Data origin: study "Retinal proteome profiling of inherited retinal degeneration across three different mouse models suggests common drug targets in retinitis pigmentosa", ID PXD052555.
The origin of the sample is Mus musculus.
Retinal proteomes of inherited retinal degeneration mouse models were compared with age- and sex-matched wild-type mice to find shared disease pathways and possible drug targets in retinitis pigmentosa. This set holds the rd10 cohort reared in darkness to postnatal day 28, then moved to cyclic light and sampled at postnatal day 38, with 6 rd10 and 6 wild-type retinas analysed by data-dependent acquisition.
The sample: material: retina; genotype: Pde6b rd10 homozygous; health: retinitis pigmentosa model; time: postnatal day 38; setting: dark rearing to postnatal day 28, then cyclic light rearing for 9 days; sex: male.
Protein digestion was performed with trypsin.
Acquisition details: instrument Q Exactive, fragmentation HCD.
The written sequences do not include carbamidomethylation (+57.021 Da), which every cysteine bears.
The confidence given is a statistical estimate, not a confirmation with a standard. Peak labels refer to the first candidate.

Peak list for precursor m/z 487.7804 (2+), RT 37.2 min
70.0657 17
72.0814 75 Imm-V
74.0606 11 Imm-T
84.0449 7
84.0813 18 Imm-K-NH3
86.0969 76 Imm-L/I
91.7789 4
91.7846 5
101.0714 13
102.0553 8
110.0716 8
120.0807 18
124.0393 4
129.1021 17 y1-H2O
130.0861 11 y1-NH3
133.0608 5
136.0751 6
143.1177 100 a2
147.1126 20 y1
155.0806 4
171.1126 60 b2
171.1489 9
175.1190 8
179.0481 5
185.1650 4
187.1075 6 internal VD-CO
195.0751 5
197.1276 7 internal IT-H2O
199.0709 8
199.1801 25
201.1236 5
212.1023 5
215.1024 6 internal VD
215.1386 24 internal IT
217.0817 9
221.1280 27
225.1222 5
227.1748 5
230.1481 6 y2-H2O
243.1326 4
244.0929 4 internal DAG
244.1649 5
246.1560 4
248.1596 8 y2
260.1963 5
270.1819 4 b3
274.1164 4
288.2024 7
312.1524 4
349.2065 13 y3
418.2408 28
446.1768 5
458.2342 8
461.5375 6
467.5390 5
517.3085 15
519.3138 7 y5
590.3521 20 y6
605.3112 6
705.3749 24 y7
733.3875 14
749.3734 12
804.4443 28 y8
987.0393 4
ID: AVVDAGITTK [99%]
Modifications: none
Share of listed intensity explained: 61%
Backbone bonds with an ion: 7 of 9
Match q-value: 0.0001
From protein: Protein PALS2 (Pals2, Q9JLB0)
Position in protein: 483-492
Precursor neutral mass: 973.546 Da
Residues whose order the peaks leave open: A1-V2, G6-I7